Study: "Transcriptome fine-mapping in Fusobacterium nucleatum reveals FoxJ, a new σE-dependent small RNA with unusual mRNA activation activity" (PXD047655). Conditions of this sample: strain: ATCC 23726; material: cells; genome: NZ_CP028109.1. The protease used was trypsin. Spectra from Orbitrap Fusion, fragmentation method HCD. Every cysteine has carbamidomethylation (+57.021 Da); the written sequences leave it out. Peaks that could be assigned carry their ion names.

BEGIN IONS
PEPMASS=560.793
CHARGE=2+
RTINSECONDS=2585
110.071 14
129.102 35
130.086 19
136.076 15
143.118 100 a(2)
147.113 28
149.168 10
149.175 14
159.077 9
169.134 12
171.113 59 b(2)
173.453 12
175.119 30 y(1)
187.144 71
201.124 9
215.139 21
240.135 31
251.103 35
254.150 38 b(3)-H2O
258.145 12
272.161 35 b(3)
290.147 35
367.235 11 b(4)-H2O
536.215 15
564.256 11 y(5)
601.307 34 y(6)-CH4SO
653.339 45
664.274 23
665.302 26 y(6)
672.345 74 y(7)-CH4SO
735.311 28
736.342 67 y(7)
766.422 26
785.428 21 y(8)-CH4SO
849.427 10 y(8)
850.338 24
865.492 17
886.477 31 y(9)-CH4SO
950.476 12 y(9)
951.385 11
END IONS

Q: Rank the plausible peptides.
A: AVTIATNM[Oxidation]AGR, probability 99%
Likely co-fragmented peptide: GLTDAQMDDR (2+), giving y(2) 290.147, y(4) 536.215, y(5) 664.274, y(6) 735.311, y(7) 850.338, y(8) 951.385